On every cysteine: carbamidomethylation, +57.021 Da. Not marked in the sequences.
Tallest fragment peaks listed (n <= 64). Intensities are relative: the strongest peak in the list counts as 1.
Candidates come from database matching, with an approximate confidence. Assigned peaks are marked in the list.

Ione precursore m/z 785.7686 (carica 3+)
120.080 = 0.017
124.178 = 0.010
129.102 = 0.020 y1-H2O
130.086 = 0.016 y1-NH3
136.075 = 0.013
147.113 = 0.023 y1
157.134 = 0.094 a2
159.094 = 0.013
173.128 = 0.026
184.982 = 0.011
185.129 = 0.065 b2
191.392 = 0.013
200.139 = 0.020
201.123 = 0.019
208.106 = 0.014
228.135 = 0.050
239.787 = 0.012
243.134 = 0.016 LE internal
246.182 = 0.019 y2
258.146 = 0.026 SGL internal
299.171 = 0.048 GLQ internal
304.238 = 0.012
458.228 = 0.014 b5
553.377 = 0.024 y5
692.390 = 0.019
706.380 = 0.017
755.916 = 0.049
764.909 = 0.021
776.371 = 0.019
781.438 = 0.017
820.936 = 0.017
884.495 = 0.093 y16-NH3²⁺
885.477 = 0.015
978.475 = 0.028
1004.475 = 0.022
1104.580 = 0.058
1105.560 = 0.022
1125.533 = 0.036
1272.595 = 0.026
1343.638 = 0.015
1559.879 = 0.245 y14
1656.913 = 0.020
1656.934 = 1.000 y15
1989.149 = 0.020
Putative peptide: ALESGLQPPGVELERPEPPIVK, probability 90%
Precursor error: -0.3 ppm
Matched intensity: 72%
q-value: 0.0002
Source protein: Protein doublesex-like (LOC113498698, A0A7E5W2U3)
Taxon: Trichoplusia ni
Neutral mass: 2354.284 Da
Order taken from the database: A1-L2, E3-G5, L6-Q7, P9-E17, P18-I20

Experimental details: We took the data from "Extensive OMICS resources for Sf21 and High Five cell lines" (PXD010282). Species listed for the study: Spodoptera frugiperda and Trichoplusia ni. The proteins had been digested by trypsin. Fragment m/z values are singly charged equivalents where a charge could be assigned, and as recorded otherwise.